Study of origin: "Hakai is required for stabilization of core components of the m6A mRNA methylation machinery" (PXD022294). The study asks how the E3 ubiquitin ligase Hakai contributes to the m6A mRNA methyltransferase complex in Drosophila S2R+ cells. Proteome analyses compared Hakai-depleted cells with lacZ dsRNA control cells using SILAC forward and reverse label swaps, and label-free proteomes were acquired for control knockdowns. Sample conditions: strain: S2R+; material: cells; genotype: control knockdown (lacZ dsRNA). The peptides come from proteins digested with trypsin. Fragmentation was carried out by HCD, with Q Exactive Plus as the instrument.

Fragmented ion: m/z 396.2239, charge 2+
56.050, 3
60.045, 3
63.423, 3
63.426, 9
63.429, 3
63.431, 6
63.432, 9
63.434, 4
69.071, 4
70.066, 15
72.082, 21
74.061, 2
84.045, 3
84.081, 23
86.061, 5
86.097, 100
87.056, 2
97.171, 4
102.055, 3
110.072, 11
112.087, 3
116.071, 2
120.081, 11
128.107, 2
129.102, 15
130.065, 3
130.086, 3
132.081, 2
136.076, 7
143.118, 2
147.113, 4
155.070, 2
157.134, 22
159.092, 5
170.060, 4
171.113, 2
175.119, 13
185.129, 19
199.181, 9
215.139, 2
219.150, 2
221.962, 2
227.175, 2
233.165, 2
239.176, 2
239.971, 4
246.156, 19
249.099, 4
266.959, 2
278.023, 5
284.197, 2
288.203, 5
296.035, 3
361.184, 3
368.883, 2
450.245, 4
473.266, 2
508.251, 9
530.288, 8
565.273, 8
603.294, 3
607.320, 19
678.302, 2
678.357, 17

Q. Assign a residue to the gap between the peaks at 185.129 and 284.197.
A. A residue mass of 99.068, that of valine (V), matches the observed gap of 99.068.

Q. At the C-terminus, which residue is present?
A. R, that is, arginine.

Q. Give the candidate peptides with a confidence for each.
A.
#1 IAVFDAR, probability 99%

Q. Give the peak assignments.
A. 72.082 is immonium V, 86.097 is immonium L/I, 112.087 is immonium R-NH3, 120.081 is immonium F, 143.118 is AV-CO internal, 157.134 is a(2), 171.113 is AV internal, 175.119 is y(1), 185.129 is b(2), 246.156 is y(2), 284.197 is b(3), 361.184 is y(3), 508.251 is y(4), 607.320 is y(5), 678.357 is y(6)

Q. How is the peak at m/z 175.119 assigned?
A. m/z 175.119: y(1), the last residue (R), charge 1+.

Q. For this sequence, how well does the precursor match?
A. The m/z should be 396.2241 in theory, so the error is -0.6 ppm.

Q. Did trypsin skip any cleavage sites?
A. None present.